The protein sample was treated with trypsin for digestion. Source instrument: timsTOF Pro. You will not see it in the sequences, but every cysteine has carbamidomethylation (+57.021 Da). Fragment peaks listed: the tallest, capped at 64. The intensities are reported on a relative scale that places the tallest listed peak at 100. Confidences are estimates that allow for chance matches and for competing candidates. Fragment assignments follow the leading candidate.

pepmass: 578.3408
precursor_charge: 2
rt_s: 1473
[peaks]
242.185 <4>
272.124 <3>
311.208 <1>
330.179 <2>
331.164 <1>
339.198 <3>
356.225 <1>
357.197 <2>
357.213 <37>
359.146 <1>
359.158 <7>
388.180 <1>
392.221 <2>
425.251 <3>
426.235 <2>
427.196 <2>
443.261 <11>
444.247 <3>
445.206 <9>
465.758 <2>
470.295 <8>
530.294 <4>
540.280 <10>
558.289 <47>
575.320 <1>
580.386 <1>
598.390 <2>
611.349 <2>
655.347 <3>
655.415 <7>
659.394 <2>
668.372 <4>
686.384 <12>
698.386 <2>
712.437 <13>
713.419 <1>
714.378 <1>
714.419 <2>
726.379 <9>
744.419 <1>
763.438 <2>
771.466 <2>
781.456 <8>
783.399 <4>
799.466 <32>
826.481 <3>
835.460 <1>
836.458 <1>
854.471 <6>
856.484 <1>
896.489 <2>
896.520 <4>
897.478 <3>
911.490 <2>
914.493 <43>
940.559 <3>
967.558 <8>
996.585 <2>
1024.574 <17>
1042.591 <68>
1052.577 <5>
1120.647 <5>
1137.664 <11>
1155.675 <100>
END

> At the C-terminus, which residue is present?
That is leucine or isoleucine (L/I).

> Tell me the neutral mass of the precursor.
With 1.00728 as the proton mass, (m/z − 1.00728) × 2 = 1154.667 Da.

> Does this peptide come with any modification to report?
None.

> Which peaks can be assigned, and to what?
470.295	y5
598.390	y6
655.415	y7
712.437	y8
914.493	y10
1042.591	y11
242.185	b2
357.213	b3
444.247	b4
558.289	b6
686.384	b7
799.466	b8
896.520	b9
967.558	b10
1024.574	b11
896.489	y10-H2O
897.478	y10-NH3
339.198	b3-H2O
426.235	b4-H2O
540.280	b6-H2O
668.372	b7-H2O
781.456	b8-H2O
530.294	a6
996.585	a11
1155.675	prec
330.179	int. SGGK
331.164	int. KDS
388.180	int. KDSG

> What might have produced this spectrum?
{"LKDSGGKLPAGL": "high, 99%"}

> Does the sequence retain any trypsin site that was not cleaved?
2 left uncut: after K2 and K7.

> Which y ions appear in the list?
y5, y6, y7, y8, y10 and y11.

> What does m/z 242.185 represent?
The peak at m/z 242.185 is assigned to b2, which represents the first 2 residues (LK), charge 1+.